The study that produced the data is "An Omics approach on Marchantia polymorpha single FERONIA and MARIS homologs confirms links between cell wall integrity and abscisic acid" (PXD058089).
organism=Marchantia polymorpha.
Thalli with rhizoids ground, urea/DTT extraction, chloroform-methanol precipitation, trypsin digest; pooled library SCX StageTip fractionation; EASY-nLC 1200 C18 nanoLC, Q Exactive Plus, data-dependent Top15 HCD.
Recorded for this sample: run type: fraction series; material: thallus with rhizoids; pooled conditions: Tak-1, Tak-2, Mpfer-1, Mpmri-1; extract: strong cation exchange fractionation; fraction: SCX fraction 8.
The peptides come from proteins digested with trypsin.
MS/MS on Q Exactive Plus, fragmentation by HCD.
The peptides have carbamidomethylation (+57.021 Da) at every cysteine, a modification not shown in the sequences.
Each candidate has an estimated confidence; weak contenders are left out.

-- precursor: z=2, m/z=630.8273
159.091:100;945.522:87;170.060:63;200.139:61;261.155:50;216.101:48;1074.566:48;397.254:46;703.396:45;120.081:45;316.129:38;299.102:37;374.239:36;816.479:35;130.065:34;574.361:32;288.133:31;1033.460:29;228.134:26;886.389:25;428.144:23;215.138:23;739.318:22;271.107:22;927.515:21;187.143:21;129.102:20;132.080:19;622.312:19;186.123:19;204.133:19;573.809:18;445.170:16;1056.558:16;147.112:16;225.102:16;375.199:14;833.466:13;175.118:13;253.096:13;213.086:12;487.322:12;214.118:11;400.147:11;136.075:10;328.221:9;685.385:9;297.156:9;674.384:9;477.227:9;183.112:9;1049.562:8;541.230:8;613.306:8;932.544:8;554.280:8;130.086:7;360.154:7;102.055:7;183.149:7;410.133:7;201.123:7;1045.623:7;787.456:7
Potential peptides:
#1 WEELESLLGGK, confident
Share of listed intensity explained: 45% | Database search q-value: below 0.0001 | Protein match: GST N-terminal domain-containing protein (AXG93_154s1230, A0A176VI85) | Residues: 94-104 | Protein's organism: Marchantia polymorpha | Observed mass: 1259.640 Da
Marked peaks: 147.11 -> y1 | 204.13 -> y2 | 261.16 -> y3 | 374.24 -> y4 | 487.32 -> y5 | 703.40 -> y7 | 816.48 -> y8 | 945.52 -> y9 | 1074.57 -> y10 | 316.13 -> b2 | 445.17 -> b3 | 129.10 -> y1-18 | 130.09 -> y1-17 | 186.12 -> y2-18 | 685.39 -> y7-18 | 927.52 -> y9-18 | 1056.56 -> y10-18 | 288.13 -> a2 | 622.31 -> parent-17^2 | 183.11 -> internal SL-18 | 201.12 -> internal SL | 102.06 -> immonium E | 159.09 -> immonium W
Likely also present: NLFFFDASDGK, 2+, precursor 630.80. Ions: 228.13 -> b2 | 375.20 -> b3 | 477.23 -> y5 | 886.39 -> y8 | 1033.46 -> y9